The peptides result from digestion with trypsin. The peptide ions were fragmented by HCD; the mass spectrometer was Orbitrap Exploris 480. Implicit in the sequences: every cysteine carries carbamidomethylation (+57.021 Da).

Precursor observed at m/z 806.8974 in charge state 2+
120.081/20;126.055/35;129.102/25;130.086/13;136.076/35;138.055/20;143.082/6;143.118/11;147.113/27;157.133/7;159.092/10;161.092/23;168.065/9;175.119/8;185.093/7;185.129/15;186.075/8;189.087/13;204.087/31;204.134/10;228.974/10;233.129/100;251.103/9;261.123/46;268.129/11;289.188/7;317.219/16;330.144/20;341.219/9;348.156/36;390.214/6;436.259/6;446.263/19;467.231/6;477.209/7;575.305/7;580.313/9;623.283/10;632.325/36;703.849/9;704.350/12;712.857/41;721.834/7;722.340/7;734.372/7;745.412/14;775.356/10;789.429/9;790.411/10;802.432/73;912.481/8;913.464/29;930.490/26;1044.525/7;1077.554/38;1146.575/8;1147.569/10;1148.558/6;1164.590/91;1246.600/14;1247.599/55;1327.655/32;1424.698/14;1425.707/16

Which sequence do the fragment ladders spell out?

The precursor is at m/z 806.8974, its charge is 2+, and its neutral mass is 1611.780 Da.

For the y series, read from the C-terminus and start from water plus a proton (19.018):
y1 147.113: +128.095 = K
y3 317.219: +170.106 = possibly A + V, or G + L/I (order not shown)
y4 446.263: +129.044 = E
y5 575.305: +129.042 = E
y6 632.325: +57.020 = G
y7 745.412: +113.087 = L/I
y8 802.432: +57.020 = G
y9 930.490: +128.058 = Q
y10 1077.554: +147.064 = F
y11 1164.590: +87.036 = S
y12 1327.655: +163.065 = Y
y13 1424.698: +97.043 = P
How far from the last y ion to MH+? 188.09 = possibly S + T (order not shown)

Putting the steps together: [188.09 Da]PYSFQGLGEE[170.106 Da]K. This is not a full sequence. L = Leu or Ile.

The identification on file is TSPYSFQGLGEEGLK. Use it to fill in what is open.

Gap 188.09 -> TS (188.080)
Gap 170.106 -> GL (170.106)
The whole peptide comes to 1611.778 Da, against 1611.780 measured.

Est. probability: 0.99
Ion assignments: 120.08 [immonium F] | 129.10 [y1-18] | 130.09 [y1-17] | 136.08 [immonium Y] | 147.11 [y1] | 161.09 [a2] | 185.09 [int(SP)] | 189.09 [b2] | 233.13 [int(PY-28)] | 251.10 [int(YS)] | 261.12 [int(PY)] | 268.13 [b3-18] | 317.22 [y3] | 330.14 [int(SPY-18)] | 348.16 [int(SPY)] | 446.26 [y4] | 575.31 [y5] | 623.28 [int(PYSFQ)] | 632.33 [y6] | 703.85 [y13-18^2] | 704.35 [y13-17^2] | 712.86 [y13^2] | 745.41 [y7] | 802.43 [y8] | 912.48 [y9-18] | 913.46 [y9-17] | 930.49 [y9] | 1077.55 [y10] | 1146.58 [y11-18] | 1147.57 [y11-17] | 1164.59 [y11] | 1327.66 [y12] | 1424.70 [y13] | 1425.71 [y13 M+1]